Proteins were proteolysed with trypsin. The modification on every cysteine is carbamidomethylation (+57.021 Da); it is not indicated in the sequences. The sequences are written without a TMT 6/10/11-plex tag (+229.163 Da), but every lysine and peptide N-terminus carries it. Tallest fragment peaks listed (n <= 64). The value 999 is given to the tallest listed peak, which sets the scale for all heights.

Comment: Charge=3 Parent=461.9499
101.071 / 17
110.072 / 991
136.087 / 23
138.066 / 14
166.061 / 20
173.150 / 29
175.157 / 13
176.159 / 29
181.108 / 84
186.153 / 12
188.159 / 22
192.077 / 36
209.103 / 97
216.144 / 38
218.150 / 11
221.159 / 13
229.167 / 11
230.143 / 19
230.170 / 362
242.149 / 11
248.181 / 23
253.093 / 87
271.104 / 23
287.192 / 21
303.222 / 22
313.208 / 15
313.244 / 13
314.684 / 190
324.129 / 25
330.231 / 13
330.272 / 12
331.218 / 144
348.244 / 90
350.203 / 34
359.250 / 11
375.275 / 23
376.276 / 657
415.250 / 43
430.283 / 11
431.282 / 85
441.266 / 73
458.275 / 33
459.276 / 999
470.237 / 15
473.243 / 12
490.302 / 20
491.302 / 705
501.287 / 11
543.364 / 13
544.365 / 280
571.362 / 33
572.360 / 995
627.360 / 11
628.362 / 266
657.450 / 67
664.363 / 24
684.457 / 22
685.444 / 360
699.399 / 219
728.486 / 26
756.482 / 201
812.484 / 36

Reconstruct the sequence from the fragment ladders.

The precursor appears at m/z 461.9499 with charge 3+; its neutral mass is 1382.828 Da.

The y ions, taken from the C-terminus, build up from water plus a proton (19.018):
y1 376.276: +357.258 = K(+229.16)
y2 491.302: +115.026 = D
y3 628.362: +137.060 = H
y4 699.399: +71.037 = A
y5 812.484: +113.085 = L/I
Remainder from the last y ion to MH+: 571.35 = possibly R + W, after taking off the terminal +229.16

From a start of one proton (1.007), the b ions read from the N-terminal end:
b1 331.218: +330.211 = T with the terminal +229.16
b2 459.276: +128.058 = Q
b3 572.360: +113.084 = L/I
b4 685.444: +113.084 = L/I
b5 756.482: +71.038 = A
Final b -> MH+ less water: 609.34 = an unread stretch

Matched peptide: TQLIAHDK. Calculated mass: 1382.829 Da. The masses do not tell L from I, so that choice is not read from the ladders.

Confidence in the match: firm, 99%
Marked peaks: imm Q 101.071, imm H 110.072, internal-AH-CO 181.108, internal-AH 209.103, intact tag 230.170, internal-QL 242.149, internal-HD 253.093, a1 303.222, y3++ 314.684, internal-AHD 324.129, b1 331.218, y4++ 350.203, y1-NH3 359.250, y1 376.276, a2 431.282, b2-H2O 441.266, b2 459.276, y2 491.302, a3 544.365, b3 572.360, y3 628.362, a4 657.450, b4 685.444, y4 699.399, a5 728.486, b5 756.482, y5 812.484